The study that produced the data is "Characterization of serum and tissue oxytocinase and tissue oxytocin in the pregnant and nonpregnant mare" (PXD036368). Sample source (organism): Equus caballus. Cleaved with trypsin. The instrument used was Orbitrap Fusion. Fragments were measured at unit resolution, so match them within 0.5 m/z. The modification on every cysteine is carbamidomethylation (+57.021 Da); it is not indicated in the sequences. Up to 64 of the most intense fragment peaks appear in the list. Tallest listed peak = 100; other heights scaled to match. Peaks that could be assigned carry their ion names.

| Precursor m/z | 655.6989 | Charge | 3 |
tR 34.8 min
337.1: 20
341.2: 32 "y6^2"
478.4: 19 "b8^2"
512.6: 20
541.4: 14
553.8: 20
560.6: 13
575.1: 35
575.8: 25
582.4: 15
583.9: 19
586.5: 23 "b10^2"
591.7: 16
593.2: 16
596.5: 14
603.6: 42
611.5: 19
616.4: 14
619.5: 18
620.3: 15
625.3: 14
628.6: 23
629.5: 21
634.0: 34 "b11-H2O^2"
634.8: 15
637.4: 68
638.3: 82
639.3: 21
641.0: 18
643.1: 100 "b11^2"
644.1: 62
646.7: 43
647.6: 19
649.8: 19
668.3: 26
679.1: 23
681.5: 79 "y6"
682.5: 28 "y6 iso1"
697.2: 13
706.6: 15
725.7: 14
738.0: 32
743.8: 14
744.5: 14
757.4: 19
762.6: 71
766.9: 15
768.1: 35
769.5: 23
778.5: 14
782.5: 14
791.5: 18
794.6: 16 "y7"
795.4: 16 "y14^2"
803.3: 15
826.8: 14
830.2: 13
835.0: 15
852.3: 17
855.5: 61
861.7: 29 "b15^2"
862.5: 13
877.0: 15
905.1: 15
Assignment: VYLSHNQLSEIPLNLPK (90%)
Modified residues: none; Molecular formula: C90H145N23O26; Monoisotopic mass: 1964.0731 Da; Matched intensity: 23%; Bond coverage: 5 of 16; From protein: Asporin (ASPN, A0A9L0SRJ6); Residues: 145-161; Order not fixed by the main ion series: V1-L3, S4-L8, S9-E10, P12-L15, P16-K17